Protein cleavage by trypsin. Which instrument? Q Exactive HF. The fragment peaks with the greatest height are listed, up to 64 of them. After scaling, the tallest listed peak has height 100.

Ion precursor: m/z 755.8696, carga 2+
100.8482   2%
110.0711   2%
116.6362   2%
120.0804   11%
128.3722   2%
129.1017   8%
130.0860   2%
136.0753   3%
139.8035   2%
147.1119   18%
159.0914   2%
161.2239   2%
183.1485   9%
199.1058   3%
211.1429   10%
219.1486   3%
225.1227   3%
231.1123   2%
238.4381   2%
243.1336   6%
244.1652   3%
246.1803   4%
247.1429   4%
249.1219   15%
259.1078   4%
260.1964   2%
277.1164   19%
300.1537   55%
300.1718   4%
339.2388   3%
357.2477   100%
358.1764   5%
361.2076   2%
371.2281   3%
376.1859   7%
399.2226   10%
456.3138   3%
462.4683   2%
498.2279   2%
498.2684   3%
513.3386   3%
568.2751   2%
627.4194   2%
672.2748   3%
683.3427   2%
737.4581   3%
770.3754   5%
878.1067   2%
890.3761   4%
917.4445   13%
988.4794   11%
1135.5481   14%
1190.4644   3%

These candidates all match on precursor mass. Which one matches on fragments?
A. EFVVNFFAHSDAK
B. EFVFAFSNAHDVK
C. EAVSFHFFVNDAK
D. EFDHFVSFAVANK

EFVFAFSNAHDVK (B).

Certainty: near certain
Identified fragments: 147.11: y1 | 246.18: y2 | 361.21: y3 | 498.27: y4 | 683.34: y6 | 770.38: y7 | 917.44: y8 | 988.48: y9 | 1135.55: y10 | 568.28: y10^2 | 277.12: b2 | 376.19: b3 | 129.10: y1-H2O | 130.09: y1-NH3 | 259.11: b2-H2O | 358.18: b3-H2O | 249.12: a2 | 110.07: Imm-H | 120.08: Imm-F